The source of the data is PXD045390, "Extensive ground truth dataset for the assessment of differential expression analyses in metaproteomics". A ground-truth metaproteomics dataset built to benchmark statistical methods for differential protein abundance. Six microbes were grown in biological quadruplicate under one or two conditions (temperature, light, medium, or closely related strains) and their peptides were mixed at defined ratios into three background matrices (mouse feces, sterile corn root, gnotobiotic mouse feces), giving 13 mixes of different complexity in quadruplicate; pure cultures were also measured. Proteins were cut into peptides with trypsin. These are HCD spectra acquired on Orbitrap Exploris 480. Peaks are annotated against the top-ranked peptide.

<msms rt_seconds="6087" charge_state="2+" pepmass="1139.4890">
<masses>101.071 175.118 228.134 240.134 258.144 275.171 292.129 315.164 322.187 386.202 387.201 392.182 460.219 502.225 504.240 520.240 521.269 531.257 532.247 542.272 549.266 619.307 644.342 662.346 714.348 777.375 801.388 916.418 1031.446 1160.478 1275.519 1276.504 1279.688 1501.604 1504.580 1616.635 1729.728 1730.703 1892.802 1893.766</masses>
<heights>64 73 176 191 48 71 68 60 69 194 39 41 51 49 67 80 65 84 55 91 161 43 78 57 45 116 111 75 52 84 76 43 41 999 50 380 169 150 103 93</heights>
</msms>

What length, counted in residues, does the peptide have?
It has 20 residues.

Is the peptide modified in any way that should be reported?
Nope.

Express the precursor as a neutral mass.
Neutral mass: 2276.963 Da; formula: (m/z − 1.00728) × 2.

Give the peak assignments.
101.07 immonium Q | 175.12 y1 | 228.13 internal VQ | 240.13 b3-H2O | 258.14 b3 | 292.13 internal QY | 315.16 internal SVQ | 322.19 y2 | 386.20 b4 | 392.18 internal YLD | 520.24 internal QYLD | 521.27 a5 | 531.26 b5-H2O | 532.25 b5-NH3 | 542.27 y4 | 549.27 b5 | 644.34 b6-H2O | 662.35 b6 | 714.35 y6 | 777.38 b7 | 801.39 y7 | 916.42 y8 | 1031.45 y9 | 1160.48 y10 | 1275.52 y11 | 1501.60 y13 | 1616.64 y14 | 1729.73 y15 | 1892.80 y16

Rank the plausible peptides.
* ASVQYLDPEDEDDSTAGYFR	very strong

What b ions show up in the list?
b3, b4, b5, b6 and b7.

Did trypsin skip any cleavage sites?
The peptide contains none.

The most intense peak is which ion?
For m/z 1501.604, the assignment is y13: the last 13 residues (PEDEDDSTAGYFR), charge 1+.

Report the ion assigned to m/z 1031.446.
It is y9 at m/z 1031.446: the last 9 residues (DDSTAGYFR), charge 1+.